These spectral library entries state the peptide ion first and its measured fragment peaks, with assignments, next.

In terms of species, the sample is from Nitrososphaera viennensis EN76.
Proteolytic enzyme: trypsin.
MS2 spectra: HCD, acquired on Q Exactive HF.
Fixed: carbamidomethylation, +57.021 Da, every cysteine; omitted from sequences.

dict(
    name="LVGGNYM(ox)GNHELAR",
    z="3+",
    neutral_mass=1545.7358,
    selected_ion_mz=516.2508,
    peak_mz=[136.0751, 173.1275, 175.1181, 185.1641, 213.1589, 229.0923, 246.1549, 359.2385, 364.1595, 373.1823, 375.7149, 392.1553, 398.7055, 416.2218, 440.2217, 472.2231, 486.2662, 488.2794, 521.7539, 553.7542, 567.3602, 583.3178, 607.2829, 610.7759, 625.3394, 627.2866, 635.7977, 658.7920, 659.2842, 667.7965, 685.3319, 708.8203, 717.3307, 739.3810, 750.4238, 796.4039, 831.4388, 879.4390, 943.4376, 1042.5061],
    y=[14, 15, 16, 100, 19, 14, 10, 11, 10, 9, 6, 5, 4, 12, 7, 8, 6, 12, 8, 14, 5, 13, 6, 5, 11, 18, 44, 5, 13, 93, 7, 5, 12, 6, 6, 41, 5, 22, 14, 7],
    assignment=["immonium Y", "", "y1", "a2", "b2", "int(GGN)", "y2", "y3", "", "", "", "int(GGNY)", "y7++", "", "y8-CH4SO++", "y8++", "", "y4", "y9-CH4SO++", "y9++", "", "", "", "y10++", "y5", "", "y12-CH4SO++", "y12-H2O++", "y12-NH3++", "y12++", "y13-CH4SO++", "y13-NH3++", "y13++", "y6", "", "y7", "", "y8-CH4SO", "y8", "y9-CH4SO"]
)
Reliability: 0.99